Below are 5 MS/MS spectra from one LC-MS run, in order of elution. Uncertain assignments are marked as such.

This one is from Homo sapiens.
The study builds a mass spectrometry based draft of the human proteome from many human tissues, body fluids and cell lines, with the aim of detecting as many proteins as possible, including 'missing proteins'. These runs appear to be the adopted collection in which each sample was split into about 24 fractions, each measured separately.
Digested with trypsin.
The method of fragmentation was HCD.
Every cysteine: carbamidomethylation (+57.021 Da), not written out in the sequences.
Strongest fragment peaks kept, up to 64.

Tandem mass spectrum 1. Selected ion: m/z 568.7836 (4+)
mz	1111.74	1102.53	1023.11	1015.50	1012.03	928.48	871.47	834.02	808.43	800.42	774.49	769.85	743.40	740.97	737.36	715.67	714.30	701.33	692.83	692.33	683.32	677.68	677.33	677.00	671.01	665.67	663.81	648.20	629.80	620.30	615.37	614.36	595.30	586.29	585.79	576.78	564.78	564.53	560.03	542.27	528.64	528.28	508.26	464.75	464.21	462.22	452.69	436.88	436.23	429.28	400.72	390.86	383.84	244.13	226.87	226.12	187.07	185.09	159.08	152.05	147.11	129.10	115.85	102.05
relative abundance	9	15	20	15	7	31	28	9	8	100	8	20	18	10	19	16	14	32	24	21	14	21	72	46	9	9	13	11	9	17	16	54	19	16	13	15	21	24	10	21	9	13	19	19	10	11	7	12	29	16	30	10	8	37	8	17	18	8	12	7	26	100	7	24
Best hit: KDPSKN(deam)QGGGLSSSGAGEGQGPKK
How sure: 60%
Other contenders: KDPSKNQ(deam)GGGLSSSGAGEGQGPKK 40%
Same sequence; the site is what is uncertain.
Precursor neutral mass: 2271.105 Da
Explained peaks, taking the likeliest candidate: 102.05 -> immonium E, 129.10 -> y(1)-H2O, 147.11 -> y(1), 159.08 -> internal GE-CO, 185.09 -> internal PS, 187.07 -> internal GE, 226.12 -> b(2)-H2O, 244.13 -> b(2), 390.86 -> b(12) 3+, 400.72 -> y(8) 2+, 429.28 -> y(4), 436.23 -> y(9) 2+, 464.75 -> y(10) 2+, 508.26 -> y(11) 2+, 542.27 -> b(11) 2+, 564.53 -> precursor-NH3 4+, 564.78 -> precursor-NH3 4+ iso1, 576.78 -> b(12)-H2O 2+, 585.79 -> b(12) 2+, 586.29 -> y(13)-H2O 2+, 595.30 -> y(13) 2+, 614.36 -> y(6), 620.30 -> b(13)-H2O 2+, 663.81 -> b(14)-H2O 2+, 677.00 -> y(22) 3+, 677.33 -> y(22) 3+ iso1, 692.33 -> b(15)-H2O 2+, 692.83 -> b(15)-NH3 2+, 701.33 -> b(15) 2+, 737.36 -> y(17) 2+, 743.40 -> y(7), 800.42 -> y(8), 871.47 -> y(9), 928.48 -> y(10)

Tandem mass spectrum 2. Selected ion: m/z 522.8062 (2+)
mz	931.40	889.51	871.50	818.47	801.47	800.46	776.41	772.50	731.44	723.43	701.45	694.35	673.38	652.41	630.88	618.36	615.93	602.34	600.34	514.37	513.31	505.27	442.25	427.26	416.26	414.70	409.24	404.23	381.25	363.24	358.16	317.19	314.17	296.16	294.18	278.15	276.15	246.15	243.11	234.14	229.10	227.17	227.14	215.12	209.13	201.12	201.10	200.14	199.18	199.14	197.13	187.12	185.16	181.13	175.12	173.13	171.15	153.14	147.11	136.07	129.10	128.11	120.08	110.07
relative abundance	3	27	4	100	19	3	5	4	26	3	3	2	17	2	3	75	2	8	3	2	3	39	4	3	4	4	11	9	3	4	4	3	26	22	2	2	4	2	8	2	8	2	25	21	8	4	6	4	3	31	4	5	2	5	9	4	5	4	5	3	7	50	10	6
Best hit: (ac)-LASILTSAAR
How sure: 99%
Monoisotopic mass: 1043.5975 Da; Precursor neutral mass: 1043.598 Da
Explained peaks: 128.11 -> a(1), 173.13 -> internal SI-CO, 175.12 -> y(1), 199.14 -> a(2), 201.12 -> internal SI, 209.13 -> b(2)-H2O, 227.14 -> b(2), 246.15 -> y(2), 296.16 -> b(3)-H2O, 314.17 -> b(3), 317.19 -> y(3), 404.23 -> y(4), 409.24 -> b(4)-H2O, 427.26 -> b(4), 505.27 -> y(5), 600.34 -> y(6)-H2O, 618.36 -> y(6), 731.44 -> y(7), 800.46 -> y(8)-H2O, 818.47 -> y(8), 871.50 -> y(9)-H2O, 889.51 -> y(9)

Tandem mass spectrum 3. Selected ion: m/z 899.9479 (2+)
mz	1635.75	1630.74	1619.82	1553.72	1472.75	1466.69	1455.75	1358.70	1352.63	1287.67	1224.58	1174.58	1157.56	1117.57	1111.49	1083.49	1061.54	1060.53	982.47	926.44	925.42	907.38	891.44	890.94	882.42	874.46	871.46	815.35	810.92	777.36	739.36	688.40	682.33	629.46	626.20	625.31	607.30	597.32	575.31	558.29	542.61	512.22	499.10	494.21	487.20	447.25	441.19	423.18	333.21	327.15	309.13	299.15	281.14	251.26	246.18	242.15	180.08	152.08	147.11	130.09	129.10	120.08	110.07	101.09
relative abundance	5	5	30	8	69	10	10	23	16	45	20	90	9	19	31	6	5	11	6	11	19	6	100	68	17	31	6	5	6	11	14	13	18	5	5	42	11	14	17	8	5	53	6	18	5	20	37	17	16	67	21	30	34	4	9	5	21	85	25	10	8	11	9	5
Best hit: (ac)-HFNALGGWGELQNSVK
How sure: 99%
Monoisotopic mass: 1797.8798 Da; Precursor neutral mass: 1797.881 Da
Explained peaks: 110.07 -> immonium H, 120.08 -> immonium F, 129.10 -> y(1)-H2O, 130.09 -> y(1)-NH3, 147.11 -> y(1), 152.08 -> a(1), 180.08 -> b(1), 246.18 -> y(2), 299.15 -> a(2), 309.13 -> b(2)-H2O, 327.15 -> b(2), 333.21 -> y(3), 423.18 -> b(3)-H2O, 441.19 -> b(3), 447.25 -> y(4), 494.21 -> b(4)-H2O, 512.22 -> b(4), 558.29 -> y(5)-NH3, 575.31 -> y(5), 597.32 -> a(5), 607.30 -> b(5)-H2O, 625.31 -> b(5), 682.33 -> b(6), 688.40 -> y(6), 739.36 -> b(7), 777.36 -> b(14) 2+, 874.46 -> y(8), 890.94 -> precursor-H2O 2+, 891.44 -> precursor-NH3 2+, 925.42 -> b(8), 1060.53 -> y(9), 1083.49 -> a(10), 1111.49 -> b(10), 1117.57 -> y(10), 1157.56 -> y(11)-NH3, 1174.58 -> y(11), 1224.58 -> b(11), 1287.67 -> y(12), 1352.63 -> b(12), 1358.70 -> y(13), 1466.69 -> b(13), 1472.75 -> y(14), 1553.72 -> b(14), 1619.82 -> y(15), 1635.75 -> b(15)-NH3

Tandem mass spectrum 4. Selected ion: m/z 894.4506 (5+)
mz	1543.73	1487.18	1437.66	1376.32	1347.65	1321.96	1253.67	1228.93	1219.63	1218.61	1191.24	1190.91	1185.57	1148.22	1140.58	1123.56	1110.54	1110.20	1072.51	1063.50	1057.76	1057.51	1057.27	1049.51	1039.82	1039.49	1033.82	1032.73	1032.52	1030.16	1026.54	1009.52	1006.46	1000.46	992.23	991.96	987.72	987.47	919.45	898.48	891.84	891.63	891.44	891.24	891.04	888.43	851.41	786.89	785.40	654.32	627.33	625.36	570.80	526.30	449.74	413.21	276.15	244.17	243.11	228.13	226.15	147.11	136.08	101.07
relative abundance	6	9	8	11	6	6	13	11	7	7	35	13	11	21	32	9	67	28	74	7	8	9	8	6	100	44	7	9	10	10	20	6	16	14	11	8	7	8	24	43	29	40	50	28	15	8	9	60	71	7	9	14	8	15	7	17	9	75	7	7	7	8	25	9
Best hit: NLGKVGSKCCKHPEAKRMPCAEDYLSVVLNQLCVLHEK
How sure: 90%
Monoisotopic mass: 4467.2106 Da; Precursor neutral mass: 4467.217 Da
Explained peaks: 101.07 -> immonium Q, 136.08 -> immonium Y, 147.11 -> y(1), 228.13 -> b(2), 243.11 -> internal NQ, 276.15 -> y(2), 413.21 -> y(3), 449.74 -> y(7) 2+, 526.30 -> y(4), 570.80 -> y(9) 2+, 625.36 -> y(5), 627.33 -> y(10) 2+, 785.40 -> y(6), 891.04 -> precursor-NH3 5+, 891.24 -> precursor-NH3 5+ iso1, 891.44 -> precursor-NH3 5+ iso2, 891.63 -> precursor-NH3 5+ iso3, 898.48 -> y(7), 1006.46 -> b(26) 3+, 1009.52 -> y(8)-NH3, 1026.54 -> y(8), 1032.52 -> b(18)-H2O 2+, 1039.49 -> b(27) 3+, 1039.82 -> b(27) 3+ iso1, 1072.51 -> b(28) 3+, 1110.20 -> b(29) 3+, 1110.54 -> b(29) 3+ iso1, 1123.56 -> y(9)-NH3, 1140.58 -> y(9), 1148.22 -> b(30) 3+, 1185.57 -> y(20)-NH3 2+, 1190.91 -> b(31) 3+, 1191.24 -> b(31) 3+ iso1, 1228.93 -> y(30) 3+, 1253.67 -> y(10)

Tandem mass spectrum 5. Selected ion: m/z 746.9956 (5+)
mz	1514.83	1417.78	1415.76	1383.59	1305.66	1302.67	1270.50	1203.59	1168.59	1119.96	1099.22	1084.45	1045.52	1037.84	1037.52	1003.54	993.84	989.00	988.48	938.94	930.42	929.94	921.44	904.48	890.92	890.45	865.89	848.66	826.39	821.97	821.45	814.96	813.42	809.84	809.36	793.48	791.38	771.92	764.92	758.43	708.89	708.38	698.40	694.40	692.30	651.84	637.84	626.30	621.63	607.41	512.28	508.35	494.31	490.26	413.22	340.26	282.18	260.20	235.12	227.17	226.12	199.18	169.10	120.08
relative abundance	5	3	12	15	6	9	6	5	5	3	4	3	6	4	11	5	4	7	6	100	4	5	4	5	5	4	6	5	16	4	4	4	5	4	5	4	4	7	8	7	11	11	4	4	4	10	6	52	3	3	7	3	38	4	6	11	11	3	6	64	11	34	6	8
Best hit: ILIPALMVTAEKDFVLVPQMSQHMEDWIPHLK with an M+1 precursor
How sure: 90%
Monoisotopic mass: 3728.9496 Da; Precursor neutral mass: 3729.942 Da (M+1 peak)
Explained peaks: 120.08 -> immonium F, 169.10 -> internal PA, 199.18 -> a(2), 226.12 -> internal PQ, 227.17 -> b(2), 235.12 -> internal PH, 260.20 -> y(2), 282.18 -> internal IPA, 340.26 -> b(3), 413.22 -> internal PALM, 490.26 -> internal KDFV, 494.31 -> y(4), 508.35 -> b(5), 626.30 -> y(15) 3+, 698.40 -> b(13) 2+, 771.92 -> b(14) 2+, 793.48 -> y(6), 826.39 -> y(13) 2+, 929.94 -> y(15)-H2O 2+, 930.42 -> y(15)-NH3 2+, 938.94 -> y(15) 2+, 988.48 -> y(16) 2+, 1037.52 -> y(8), 1168.59 -> y(9), 1305.66 -> y(10)